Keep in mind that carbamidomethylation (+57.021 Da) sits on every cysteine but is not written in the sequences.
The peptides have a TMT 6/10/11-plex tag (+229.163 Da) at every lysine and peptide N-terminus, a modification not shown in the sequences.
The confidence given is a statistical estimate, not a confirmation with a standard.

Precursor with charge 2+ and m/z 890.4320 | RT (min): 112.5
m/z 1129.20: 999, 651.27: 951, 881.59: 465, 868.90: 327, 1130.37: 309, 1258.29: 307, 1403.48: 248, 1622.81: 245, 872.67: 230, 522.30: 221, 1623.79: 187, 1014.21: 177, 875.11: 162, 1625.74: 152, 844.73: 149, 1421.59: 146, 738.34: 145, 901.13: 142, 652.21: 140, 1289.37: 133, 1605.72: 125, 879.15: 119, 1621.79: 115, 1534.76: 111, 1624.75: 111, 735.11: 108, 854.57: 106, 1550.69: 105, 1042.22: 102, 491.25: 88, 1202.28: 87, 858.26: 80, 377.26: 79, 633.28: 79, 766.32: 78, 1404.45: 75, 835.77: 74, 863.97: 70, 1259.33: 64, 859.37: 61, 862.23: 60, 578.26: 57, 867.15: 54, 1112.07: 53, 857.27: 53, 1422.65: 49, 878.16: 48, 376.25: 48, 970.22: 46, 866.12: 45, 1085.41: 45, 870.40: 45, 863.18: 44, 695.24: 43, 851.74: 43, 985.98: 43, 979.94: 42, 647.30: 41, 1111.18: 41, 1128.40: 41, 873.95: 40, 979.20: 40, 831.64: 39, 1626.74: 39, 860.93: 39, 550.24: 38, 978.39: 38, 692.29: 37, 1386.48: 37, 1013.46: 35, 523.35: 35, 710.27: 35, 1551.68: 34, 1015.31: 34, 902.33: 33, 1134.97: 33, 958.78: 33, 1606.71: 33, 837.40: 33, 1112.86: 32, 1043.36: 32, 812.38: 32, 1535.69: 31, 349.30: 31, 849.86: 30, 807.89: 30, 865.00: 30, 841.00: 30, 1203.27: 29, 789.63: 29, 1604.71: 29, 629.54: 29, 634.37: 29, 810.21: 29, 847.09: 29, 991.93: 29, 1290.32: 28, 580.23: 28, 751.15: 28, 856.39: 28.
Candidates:
1) FNSCYLDEYIAR, firm, 99%
Modifications: only the fixed ones | Monoisotopic mass: 1778.8501 Da | Intensity explained: 59% | Protein: Tuberin (TSC2, P49815) | Residues: 186-197 | Species: Homo sapiens | Measured neutral mass: 1778.849 Da | Order not fixed by the main ion series: none
Interpreted peaks: 522.30 -> y4, 651.27 -> y5, 766.32 -> y6, 879.15 -> y7, 1042.22 -> y8, 1202.28 -> y9, 1289.37 -> y10, 1403.48 -> y11, 377.26 -> b1, 491.25 -> b2, 578.26 -> b3, 738.34 -> b4, 901.13 -> b5, 1014.21 -> b6, 1129.20 -> b7, 1258.29 -> b8, 1421.59 -> b9, 1534.76 -> b10, 1605.72 -> b11, 633.28 -> y5-18, 862.23 -> y7-17, 1386.48 -> y11-17, 550.24 -> a3, 710.27 -> a4, 881.59 -> prec-18^2+, 523.35 -> y4 13C, 634.37 -> y5-18 13C, 652.21 -> y5 13C, 1015.31 -> b6 13C, 1043.36 -> y8 13C, 1130.37 -> b7 13C, 1203.27 -> y9 13C, 1259.33 -> b8 13C, 1290.32 -> y10 13C, 1422.65 -> b9 13C, 1535.69 -> b10 13C, 1606.71 -> b11 13C

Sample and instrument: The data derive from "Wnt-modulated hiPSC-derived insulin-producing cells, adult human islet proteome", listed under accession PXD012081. The sample under study is from Homo sapiens. Sample details: run type: fraction series; material: hiPSC-derived pancreatic endocrine cells and adult pancreatic islets (mixed in TMT pool); extract: basic pH reversed-phase peptide fraction. Cleaved with trypsin. The instrument in this experiment was Orbitrap Fusion; ions were fragmented by CID. MS2 resolution: low (0.5 m/z tolerance).